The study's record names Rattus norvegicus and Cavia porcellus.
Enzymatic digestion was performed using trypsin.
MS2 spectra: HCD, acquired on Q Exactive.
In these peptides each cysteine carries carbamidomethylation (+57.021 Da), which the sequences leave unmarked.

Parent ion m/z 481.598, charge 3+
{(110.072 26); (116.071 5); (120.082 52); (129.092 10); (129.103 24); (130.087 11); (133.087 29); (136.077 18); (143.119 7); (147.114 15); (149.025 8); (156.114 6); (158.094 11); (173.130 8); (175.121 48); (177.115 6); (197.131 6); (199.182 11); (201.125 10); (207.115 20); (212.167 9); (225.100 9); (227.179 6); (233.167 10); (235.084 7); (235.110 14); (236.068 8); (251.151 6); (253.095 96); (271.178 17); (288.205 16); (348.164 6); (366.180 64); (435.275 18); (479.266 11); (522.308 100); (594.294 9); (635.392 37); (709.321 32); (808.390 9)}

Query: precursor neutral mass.
1441.772 Da, which is the difference m/z − 1.00728 multiplied by 3.

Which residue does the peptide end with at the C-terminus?
It is arginine (R).

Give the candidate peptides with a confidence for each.
DHIIDDVISFIR, probability 0.99

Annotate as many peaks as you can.
y4 (522.308), b2 (253.095), b3 (366.180), immonium F (120.082), y1 (175.121), y5 (635.392), b6 (709.321), immonium H (110.072), int. SF-CO (207.115), y3 (435.275), y2-NH3 (271.178), y2 (288.205), int. SF (235.110), y1-NH3 (158.094), b4 (479.266), int. II-CO (199.182), int. IS (201.125), b5 (594.294), b7 (808.390), a2 (225.100), int. IS-CO (173.130), b2-H2O (235.084), int. HI (251.151), int. II (227.179)

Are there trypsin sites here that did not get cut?
No.

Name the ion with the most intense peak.
m/z: 522.308 | Ion: y4 | Description: the last 4 residues (SFIR), charge 1+

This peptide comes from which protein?
Complement component C9 (C9, Q62930, Rattus norvegicus), residues 427 to 438.